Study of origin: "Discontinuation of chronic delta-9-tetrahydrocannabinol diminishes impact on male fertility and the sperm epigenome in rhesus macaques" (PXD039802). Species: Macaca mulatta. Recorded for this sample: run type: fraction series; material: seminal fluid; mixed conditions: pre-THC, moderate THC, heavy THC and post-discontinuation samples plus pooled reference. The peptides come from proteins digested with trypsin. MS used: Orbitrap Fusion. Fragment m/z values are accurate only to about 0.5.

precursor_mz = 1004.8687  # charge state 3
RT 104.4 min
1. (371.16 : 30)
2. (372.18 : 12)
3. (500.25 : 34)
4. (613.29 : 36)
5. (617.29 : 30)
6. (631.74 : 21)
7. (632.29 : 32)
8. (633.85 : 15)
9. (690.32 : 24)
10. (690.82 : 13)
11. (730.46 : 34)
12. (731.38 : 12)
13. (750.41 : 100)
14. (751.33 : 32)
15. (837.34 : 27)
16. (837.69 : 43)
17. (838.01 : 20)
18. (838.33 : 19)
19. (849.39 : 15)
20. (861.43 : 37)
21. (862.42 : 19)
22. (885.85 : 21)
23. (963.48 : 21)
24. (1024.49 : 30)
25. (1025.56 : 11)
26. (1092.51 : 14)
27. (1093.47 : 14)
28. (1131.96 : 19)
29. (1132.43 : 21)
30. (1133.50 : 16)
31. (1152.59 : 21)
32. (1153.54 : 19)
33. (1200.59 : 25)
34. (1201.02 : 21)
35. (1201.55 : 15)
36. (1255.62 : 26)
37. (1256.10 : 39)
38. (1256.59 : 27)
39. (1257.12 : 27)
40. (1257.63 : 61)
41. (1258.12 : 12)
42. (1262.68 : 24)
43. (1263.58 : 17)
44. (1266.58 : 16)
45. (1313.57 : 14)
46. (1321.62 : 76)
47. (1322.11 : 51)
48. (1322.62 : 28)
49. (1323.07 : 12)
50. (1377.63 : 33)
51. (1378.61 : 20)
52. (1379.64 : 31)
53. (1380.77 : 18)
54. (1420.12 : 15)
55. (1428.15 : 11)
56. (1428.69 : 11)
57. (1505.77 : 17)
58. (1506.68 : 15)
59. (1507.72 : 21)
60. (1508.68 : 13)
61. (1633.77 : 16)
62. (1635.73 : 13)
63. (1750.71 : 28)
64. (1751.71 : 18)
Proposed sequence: (tmtpro)-AIQIMYQNLQQDGLENVHLEPVR
Match confidence: very strong, 99%
Not ruled out: nothing close
Modifications: a TMTpro tag on the N-terminus
Chemical formula: C126[13C]7H215N35[15N]2O40S
Monoisotopic mass: 3011.5823 Da
Precursor mass error: +0.6 ppm
Matched intensity: 64%
Backbone bonds with an ion: 18 of 22
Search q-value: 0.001
Protein: Carboxypeptidase Q (CPQ, H9FNP5)
Residues: 87-109
Organism: Macaca mulatta
Assigned peaks:
1. (371.16 : 30) y3
2. (372.18 : 12) ?
3. (500.25 : 34) y4
4. (613.29 : 36) y5
5. (617.29 : 30) b3
6. (631.74 : 21) ?
7. (632.29 : 32) y11^2
8. (633.85 : 15) ?
9. (690.32 : 24) b9^2
10. (690.82 : 13) ?
11. (730.46 : 34) b4
12. (731.38 : 12) b4+i
13. (750.41 : 100) y6
14. (751.33 : 32) y6+i
15. (837.34 : 27) ?
16. (837.69 : 43) ?
17. (838.01 : 20) ?
18. (838.33 : 19) ?
19. (849.39 : 15) y7
20. (861.43 : 37) b5
21. (862.42 : 19) b5+i
22. (885.85 : 21) ?
23. (963.48 : 21) y8
24. (1024.49 : 30) b6
25. (1025.56 : 11) ?
26. (1092.51 : 14) y9
27. (1093.47 : 14) ?
28. (1131.96 : 19) b17^2
29. (1132.43 : 21) ?
30. (1133.50 : 16) ?
31. (1152.59 : 21) b7
32. (1153.54 : 19) b7+i
33. (1200.59 : 25) b18^2
34. (1201.02 : 21) ?
35. (1201.55 : 15) ?
36. (1255.62 : 26) ?
37. (1256.10 : 39) ?
38. (1256.59 : 27) ?
39. (1257.12 : 27) ?
40. (1257.63 : 61) b19^2
41. (1258.12 : 12) ?
42. (1262.68 : 24) y11 or y21^2
43. (1263.58 : 17) ?
44. (1266.58 : 16) b8
45. (1313.57 : 14) ?
46. (1321.62 : 76) b20^2
47. (1322.11 : 51) ?
48. (1322.62 : 28) ?
49. (1323.07 : 12) ?
50. (1377.63 : 33) y12
51. (1378.61 : 20) y12+i
52. (1379.64 : 31) b9
53. (1380.77 : 18) b9+i
54. (1420.12 : 15) b22^2
55. (1428.15 : 11) ?
56. (1428.69 : 11) ?
57. (1505.77 : 17) y13
58. (1506.68 : 15) y13+i
59. (1507.72 : 21) b10
60. (1508.68 : 13) b10+i
61. (1633.77 : 16) y14
62. (1635.73 : 13) b11
63. (1750.71 : 28) b12
64. (1751.71 : 18) b12+i